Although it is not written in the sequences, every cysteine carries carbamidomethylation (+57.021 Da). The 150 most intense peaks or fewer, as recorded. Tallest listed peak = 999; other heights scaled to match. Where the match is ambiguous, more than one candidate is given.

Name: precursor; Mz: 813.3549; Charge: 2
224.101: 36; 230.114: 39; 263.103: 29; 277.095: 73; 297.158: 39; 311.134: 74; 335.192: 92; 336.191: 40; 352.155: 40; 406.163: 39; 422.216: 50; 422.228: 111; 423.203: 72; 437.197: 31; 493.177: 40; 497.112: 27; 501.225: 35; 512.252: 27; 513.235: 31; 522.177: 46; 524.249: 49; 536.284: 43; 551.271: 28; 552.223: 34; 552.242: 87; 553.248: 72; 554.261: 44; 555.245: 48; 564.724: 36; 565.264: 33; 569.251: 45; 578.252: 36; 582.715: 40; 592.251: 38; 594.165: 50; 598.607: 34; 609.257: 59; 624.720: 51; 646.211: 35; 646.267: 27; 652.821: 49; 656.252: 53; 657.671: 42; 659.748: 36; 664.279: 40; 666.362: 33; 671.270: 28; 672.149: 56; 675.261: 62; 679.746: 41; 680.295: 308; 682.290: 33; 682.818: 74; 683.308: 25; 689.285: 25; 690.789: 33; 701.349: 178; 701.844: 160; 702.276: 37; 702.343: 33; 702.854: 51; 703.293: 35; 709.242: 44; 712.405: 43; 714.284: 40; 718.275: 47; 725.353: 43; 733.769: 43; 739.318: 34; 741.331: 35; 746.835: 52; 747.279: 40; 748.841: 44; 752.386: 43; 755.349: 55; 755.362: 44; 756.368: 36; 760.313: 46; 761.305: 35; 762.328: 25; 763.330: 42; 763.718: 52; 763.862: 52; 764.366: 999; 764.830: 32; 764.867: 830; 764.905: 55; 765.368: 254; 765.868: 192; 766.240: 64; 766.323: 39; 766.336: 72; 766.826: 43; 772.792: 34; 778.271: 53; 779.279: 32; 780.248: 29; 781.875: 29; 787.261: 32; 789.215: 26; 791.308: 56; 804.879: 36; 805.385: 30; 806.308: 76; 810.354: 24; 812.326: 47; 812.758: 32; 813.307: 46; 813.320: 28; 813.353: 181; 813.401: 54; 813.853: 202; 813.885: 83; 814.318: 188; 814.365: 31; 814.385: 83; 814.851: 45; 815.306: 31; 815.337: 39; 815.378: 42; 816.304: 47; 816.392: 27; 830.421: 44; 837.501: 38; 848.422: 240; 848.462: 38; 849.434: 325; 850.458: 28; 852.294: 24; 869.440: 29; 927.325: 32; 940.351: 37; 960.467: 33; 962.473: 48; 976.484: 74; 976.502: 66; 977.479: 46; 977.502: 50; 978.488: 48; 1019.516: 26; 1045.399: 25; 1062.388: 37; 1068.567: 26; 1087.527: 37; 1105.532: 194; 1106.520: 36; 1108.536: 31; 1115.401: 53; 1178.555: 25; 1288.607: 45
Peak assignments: 335.192 = y3 +TSK | 422.228 = y4 +S | 551.271 = y5 +E | 848.422 = y8 +PSL | 976.502 = y9 +Q | 1105.532 = y10 +E | 652.821 = y12 2+ +QA | 701.349 = y13 2+ +P | 778.271 = b7 | 830.421 = y8-H2O | 1087.527 = y10-H2O | 224.101 = b3-H3PO4 | 352.155 = b4-H3PO4 | 423.203 = b5-H3PO4 | 552.242 = b6-H3PO4 | 680.295 = b7-H3PO4 | 1106.520 = b11-H3PO4 | 764.366 = p-H3PO4 2+ | 813.353 = p 2+ | 297.158 = int PQA | 554.261 = int PQAEQ | 764.867 = p-H3PO4 2+ 13C | 765.368 = p-H3PO4 2+ 13C2 | 765.868 = p-H3PO4 2+ 13C3 | 779.279 = b7 13C | 813.853 = p 2+ 13C | 977.502 = y9 13C
Putative peptide: GS(+79.97)PQAEQPSLESTSK (prob. 0.99)
Mods: phosphorylation on S2
Monoisotopic mass: 1624.6982 Da
Error: -1.8 ppm
Explained intensity: 44%
Backbone bonds with an ion: 8 of 14
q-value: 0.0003
Order taken from the database: G1-S2, Q4-A5, P8-L10, T13-K15

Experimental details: Organism(s): Homo sapiens. The sample was digested using trypsin. Data were collected on autoflex.